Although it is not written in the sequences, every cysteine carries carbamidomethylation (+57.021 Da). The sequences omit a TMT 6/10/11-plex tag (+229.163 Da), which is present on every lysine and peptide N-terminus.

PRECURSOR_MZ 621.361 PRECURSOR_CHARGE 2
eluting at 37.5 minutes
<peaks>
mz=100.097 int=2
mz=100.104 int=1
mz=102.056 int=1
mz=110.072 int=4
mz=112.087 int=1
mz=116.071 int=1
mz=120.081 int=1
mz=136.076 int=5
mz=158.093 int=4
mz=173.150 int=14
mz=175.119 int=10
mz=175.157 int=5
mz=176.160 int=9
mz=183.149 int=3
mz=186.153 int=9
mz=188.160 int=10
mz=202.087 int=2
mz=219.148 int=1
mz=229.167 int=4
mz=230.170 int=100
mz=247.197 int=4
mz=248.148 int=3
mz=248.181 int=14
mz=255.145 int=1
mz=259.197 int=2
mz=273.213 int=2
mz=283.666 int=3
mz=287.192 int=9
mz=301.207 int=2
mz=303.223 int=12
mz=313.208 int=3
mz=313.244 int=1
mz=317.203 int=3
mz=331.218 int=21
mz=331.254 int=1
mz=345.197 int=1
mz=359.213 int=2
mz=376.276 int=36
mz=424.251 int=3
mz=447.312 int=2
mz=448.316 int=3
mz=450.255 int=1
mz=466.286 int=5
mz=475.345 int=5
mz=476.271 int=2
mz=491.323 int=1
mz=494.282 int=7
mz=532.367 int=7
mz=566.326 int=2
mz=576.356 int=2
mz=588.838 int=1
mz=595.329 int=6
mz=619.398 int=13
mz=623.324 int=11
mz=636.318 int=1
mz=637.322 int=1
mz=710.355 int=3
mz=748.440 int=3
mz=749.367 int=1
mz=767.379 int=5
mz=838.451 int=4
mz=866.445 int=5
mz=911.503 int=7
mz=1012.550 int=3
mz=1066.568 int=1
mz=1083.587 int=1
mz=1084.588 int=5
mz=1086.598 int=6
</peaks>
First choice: TYESGVK [confident, 99%]
Mods: only the fixed ones
Theoretical neutral mass: 1240.7069 Da
Backbone bonds with an ion: 6 of 6
Labelled peaks:
imm(E)	102.06
imm(Y)	136.08
cleaved tag	230.17
a1	303.22
b1	331.22
y1	376.28
a2	466.29
y2	475.35
b2-H2O	476.27
b2	494.28
y3	532.37
a3	595.33
y4	619.40
b3	623.32
b4	710.36
y5	748.44
b5-H2O	749.37
b5	767.38
a6	838.45
b6	866.45
y6	911.50

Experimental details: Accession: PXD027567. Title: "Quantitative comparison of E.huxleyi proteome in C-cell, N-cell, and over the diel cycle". Sample species: Emiliania huxleyi. Digestion: trypsin. Fragmentation by HCD; spectra measured on Q Exactive HF.